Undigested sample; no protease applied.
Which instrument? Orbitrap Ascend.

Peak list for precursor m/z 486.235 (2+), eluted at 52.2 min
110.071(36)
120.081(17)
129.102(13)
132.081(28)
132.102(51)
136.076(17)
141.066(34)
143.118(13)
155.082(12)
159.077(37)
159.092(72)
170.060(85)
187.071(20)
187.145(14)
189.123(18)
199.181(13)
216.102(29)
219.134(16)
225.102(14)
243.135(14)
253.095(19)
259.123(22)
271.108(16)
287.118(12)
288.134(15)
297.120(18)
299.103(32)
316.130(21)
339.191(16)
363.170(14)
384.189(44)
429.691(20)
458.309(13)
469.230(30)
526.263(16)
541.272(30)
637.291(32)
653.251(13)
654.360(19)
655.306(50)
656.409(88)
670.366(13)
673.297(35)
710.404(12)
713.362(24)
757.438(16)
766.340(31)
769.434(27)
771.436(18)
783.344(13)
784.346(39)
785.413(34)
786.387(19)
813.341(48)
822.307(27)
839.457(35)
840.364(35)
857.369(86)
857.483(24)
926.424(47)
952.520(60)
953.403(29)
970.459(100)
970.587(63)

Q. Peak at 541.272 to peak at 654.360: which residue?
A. Difference 113.088, in line with leucine or isoleucine (L/I) (residue mass 113.084).

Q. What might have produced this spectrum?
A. GEMLHGTGGL, high

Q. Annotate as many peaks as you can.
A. 110.071: H immonium; 132.102: y1; 159.077: a2; 187.071: b2; 189.123: y2; 541.272: y6; 654.360: y7; 783.344: b8; 840.364: b9

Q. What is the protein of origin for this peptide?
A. Folate receptor beta (FOLR2, P14207), residues 232 to 241.

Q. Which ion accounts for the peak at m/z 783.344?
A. m/z 783.344: b8, the first 8 residues (GEMLHGTG), charge 1+.

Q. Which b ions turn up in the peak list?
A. b2, b8 and b9.

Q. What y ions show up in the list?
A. y1, y2, y6 and y7.